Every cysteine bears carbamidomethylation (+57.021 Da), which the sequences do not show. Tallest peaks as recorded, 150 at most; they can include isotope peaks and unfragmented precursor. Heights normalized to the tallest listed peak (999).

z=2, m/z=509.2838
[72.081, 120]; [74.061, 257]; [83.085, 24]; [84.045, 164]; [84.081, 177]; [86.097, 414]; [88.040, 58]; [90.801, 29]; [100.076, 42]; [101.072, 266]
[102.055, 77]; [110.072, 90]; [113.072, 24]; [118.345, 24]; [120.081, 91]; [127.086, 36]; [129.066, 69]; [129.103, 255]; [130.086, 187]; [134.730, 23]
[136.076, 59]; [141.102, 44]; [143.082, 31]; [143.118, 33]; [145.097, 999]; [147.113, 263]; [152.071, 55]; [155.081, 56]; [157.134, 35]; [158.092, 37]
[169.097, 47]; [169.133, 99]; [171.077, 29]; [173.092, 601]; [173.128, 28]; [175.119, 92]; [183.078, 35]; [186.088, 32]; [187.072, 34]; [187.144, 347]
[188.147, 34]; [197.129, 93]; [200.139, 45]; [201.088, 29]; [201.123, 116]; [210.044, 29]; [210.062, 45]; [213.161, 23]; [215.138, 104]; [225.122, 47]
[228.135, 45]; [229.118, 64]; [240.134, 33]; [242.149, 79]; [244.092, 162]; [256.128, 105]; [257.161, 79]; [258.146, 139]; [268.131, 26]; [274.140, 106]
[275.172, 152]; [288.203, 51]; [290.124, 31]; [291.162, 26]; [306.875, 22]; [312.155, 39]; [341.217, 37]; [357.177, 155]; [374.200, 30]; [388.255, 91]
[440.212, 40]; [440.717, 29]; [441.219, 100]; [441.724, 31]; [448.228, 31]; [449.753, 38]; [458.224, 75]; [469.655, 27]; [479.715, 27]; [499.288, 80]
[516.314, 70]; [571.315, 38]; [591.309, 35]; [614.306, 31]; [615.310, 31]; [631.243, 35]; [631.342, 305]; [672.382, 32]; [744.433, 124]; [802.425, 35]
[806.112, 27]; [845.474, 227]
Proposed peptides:
1) TATIDQLQK (99%)
Modifications: none; Calculated monoisotopic mass: 1016.5502 Da; Precursor mass error: +2.8 ppm; Backbone bonds with an ion: 7 of 8; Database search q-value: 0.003; Protein match: Paramyosin (unc-15, P10567); Taxon: Caenorhabditis elegans; Measured neutral mass: 1016.553 Da; Specificity: one end was not made by the enzyme; Order taken from the database: T1-A2
Peak annotations:
74.061  a1
84.045  immonium Q-NH3
84.081  immonium K-NH3
86.097  immonium L/I
88.040  immonium D
101.072  immonium Q
129.103  y1-H2O
130.086  y1-NH3
145.097  a2
147.113  y1
155.081  b2-H2O
173.092  b2
187.144  internal-TI-CO
188.147  internal-TI-CO isotope
197.129  internal-TI-H2O
201.123  internal-ID-CO
215.138  internal-TI
229.118  internal-ID
242.149  internal-QL
244.092  internal-DQ
256.128  b3-H2O
257.161  y2-H2O
258.146  y2-NH3
274.140  b3
275.172  y2
357.177  internal-IDQ
388.255  y3
449.753  y8-H2O++
458.224  internal-TIDQ
499.288  y4-NH3
516.314  y4
631.342  y5
744.433  y6
845.474  y7

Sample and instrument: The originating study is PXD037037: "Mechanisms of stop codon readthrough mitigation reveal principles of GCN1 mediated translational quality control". Species listed for the study: Caenorhabditis elegans and Homo sapiens. Cleavage enzyme: trypsin. The spectra come from Q Exactive HF, and fragmentation was by HCD.